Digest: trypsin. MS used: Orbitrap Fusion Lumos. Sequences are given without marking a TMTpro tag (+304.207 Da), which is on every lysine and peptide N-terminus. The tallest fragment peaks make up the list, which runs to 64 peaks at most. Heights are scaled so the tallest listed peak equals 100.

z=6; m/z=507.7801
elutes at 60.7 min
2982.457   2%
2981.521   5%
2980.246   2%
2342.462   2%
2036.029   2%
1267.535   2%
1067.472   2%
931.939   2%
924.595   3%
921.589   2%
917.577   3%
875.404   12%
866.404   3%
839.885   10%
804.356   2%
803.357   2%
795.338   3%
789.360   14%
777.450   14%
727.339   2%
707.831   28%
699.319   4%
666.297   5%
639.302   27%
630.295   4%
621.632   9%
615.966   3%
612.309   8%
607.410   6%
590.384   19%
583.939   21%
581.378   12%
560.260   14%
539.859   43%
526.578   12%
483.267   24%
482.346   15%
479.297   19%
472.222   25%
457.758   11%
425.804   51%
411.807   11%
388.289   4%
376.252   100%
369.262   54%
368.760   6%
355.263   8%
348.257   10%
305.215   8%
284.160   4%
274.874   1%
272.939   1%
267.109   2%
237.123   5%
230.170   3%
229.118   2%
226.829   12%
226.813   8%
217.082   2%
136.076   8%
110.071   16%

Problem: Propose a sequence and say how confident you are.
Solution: {"KILDTLATYHEQHRDEPGPGR": 0.99}

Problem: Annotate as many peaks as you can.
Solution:
H immonium 110.071
Y immonium 136.076
internal-DT 217.082
internal-LD 229.118
internal-HE 267.109
intact tag 305.215
b1(2+) 369.262
b2(2+) 425.804
y12(3+) 472.222
b3(2+) 482.346
y5 483.267
y13(3+) 526.578
b4(2+) 539.859
y14(3+) 560.260
b5-18(2+) 581.378
y15(3+) 583.939
b5(2+) 590.384
y6 612.309
y16(3+) 621.632
y11-18(2+) 630.295
y11(2+) 639.302
y12-17(2+) 699.319
y12(2+) 707.831
y7 727.339
y13(2+) 789.360
y14(2+) 839.885
y8-17 866.404
y15(2+) 875.404
y16(2+) 931.939

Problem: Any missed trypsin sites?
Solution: Count: 2. Location: after K1 and R14.